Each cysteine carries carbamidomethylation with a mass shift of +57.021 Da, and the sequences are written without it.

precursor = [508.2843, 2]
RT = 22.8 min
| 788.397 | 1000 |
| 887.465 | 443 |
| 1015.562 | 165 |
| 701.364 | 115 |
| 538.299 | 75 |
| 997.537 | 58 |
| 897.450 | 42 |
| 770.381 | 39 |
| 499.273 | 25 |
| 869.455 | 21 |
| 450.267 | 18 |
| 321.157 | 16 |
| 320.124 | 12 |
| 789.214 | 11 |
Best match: KVSYSIYR 0.99
Molecular formula: C47H74N12O13
Monoisotopic mass: 1014.5498 Da
Precursor mass error: +4.1 ppm
Backbone bonds with an ion: 4 of 7
Neutral mass: 1014.554 Da
Stretches of unproven order: S5-R8
Fragment ions:
| m/z | ion |
|---|---|
| 538.30 | y4+ |
| 701.36 | y5+ |
| 788.40 | y6+ |
| 887.47 | y7+ |
| 321.16 | y2-NH3+ |
| 770.38 | y6-H2O+ |
| 869.46 | y7-H2O+ |
| 499.27 | p-H2O++ |
| 1015.56 | p+ |

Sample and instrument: Taxonomy: Chryseobacterium nematophagum. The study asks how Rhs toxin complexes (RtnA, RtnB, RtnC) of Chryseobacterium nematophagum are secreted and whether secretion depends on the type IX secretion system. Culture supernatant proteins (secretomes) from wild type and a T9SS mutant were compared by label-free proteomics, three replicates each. The sample was digested using trypsin. MS/MS acquired on timsTOF HT.